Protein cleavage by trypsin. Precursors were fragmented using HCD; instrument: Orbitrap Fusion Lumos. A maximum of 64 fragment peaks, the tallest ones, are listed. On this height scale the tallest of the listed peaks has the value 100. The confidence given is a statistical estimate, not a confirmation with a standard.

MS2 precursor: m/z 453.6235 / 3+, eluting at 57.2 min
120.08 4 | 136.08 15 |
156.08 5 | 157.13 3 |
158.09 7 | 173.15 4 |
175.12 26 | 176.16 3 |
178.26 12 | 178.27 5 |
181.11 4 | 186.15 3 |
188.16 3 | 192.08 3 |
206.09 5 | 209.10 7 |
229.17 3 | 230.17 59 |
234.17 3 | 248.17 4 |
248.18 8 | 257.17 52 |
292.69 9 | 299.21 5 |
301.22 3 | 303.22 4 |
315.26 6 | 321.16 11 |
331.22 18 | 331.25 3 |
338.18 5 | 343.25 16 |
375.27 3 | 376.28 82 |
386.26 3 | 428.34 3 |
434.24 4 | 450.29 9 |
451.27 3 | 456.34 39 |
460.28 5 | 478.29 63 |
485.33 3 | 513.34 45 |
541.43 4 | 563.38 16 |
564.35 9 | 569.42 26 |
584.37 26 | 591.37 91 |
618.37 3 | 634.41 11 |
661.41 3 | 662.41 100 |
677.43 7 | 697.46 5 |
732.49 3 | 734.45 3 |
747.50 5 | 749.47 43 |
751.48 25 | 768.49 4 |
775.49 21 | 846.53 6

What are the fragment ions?
- 120.08: Imm-F
- 181.11: int. AH-28
- 209.10: int. AH
- 230.17: intact tag
- 257.17: y2^2
- 292.69: y3^2
- 303.22: a1
- 331.22: b1
- 376.28: y1
- 450.29: a2
- 460.28: b2-18
- 478.29: b2
- 513.34: y2
- 563.38: a3
- 584.37: y3
- 591.37: b3
- 634.41: a4
- 662.41: b4
- 697.46: y4
- 747.50: a5
- 768.49: y5
- 775.49: b5
- 846.53: b6

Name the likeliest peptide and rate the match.
(tmt)-TFLALAHK(tmt) (prob. 99%)

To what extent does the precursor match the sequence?
The error is -0.1 ppm, given a calculated m/z of 453.6235.

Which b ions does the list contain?
b1, b2, b3, b4, b5 and b6.

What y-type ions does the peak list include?
y1, y2, y3, y4 and y5.